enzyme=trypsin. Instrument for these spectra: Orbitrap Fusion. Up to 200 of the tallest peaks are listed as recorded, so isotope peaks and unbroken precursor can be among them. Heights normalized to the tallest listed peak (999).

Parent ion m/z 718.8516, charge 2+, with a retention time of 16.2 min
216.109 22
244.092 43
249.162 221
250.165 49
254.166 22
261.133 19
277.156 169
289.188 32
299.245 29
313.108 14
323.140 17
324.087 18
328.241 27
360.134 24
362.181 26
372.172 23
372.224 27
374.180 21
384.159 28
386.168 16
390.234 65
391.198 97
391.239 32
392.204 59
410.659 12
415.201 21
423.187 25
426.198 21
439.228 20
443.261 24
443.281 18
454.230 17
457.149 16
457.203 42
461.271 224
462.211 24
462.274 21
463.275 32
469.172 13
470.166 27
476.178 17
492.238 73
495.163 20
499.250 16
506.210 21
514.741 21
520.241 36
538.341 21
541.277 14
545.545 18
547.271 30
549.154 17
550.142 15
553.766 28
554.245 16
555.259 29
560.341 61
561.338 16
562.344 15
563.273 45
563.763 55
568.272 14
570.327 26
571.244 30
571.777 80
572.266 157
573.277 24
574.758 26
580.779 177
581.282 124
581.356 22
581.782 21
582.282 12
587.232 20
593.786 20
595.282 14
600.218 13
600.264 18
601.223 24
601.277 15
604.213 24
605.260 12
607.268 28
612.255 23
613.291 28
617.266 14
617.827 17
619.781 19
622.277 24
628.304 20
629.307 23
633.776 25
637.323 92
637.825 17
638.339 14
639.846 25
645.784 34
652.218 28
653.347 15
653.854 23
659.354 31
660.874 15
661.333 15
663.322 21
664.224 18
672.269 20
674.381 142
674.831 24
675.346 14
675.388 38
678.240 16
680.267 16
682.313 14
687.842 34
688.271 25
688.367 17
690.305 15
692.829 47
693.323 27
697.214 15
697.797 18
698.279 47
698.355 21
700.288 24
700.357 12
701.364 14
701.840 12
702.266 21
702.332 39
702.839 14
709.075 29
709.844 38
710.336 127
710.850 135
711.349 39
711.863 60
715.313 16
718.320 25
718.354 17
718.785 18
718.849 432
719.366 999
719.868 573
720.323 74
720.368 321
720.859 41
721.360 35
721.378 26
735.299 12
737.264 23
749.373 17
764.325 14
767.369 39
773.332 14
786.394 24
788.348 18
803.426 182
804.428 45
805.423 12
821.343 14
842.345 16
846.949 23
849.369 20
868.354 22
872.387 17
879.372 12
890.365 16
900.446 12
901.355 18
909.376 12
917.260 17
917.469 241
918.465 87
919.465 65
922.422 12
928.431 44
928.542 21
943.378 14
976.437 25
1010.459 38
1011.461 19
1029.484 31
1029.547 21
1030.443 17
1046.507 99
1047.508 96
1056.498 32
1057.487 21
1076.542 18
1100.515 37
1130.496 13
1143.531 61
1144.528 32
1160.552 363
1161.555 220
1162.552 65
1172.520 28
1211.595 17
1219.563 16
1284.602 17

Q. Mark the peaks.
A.
289.188	y3 +AAK
390.234	y4 +T
461.271	y5 +A
560.341	y6 +V
674.381	y7 +N
803.426	y8 +E
917.469	y9 +N
1046.507	y10 +E
1160.552	y11 +N
580.779	y11++
637.323	y12++ +I
277.156	b2 +YI
391.198	b3 +N
520.241	b4 +E
976.437	b8
1219.563	b11 +ATA
372.224	y4-H2O
443.261	y5-H2O
786.394	y8-NH3
900.446	y9-NH3
1143.531	y11-NH3
571.777	y11-H2O++
572.266	y11-NH3++
1030.443	b9-NH3
249.162	a2
709.844	precursor-H2O++
710.336	precursor-NH3++
244.092	internal NE
457.203	internal NENV
250.165	a2 13C
391.239	y4 13C
462.274	y5 13C
581.282	y11++ 13C
581.782	y11++ 13C2
582.282	y11++ 13C3
637.825	y12++ 13C
675.388	y7 13C
804.428	y8 13C
918.465	y9 13C
919.465	y9 13C2
1047.508	y10 13C
1144.528	y11-NH3 13C
1161.555	y11 13C
1162.552	y11 13C2

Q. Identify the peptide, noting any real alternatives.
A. YINENENVATAAK
Estimated confidence: 0.99

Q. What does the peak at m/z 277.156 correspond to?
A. The annotation at m/z 277.156 is b2, which stands for the first 2 residues (YI), charge 1+.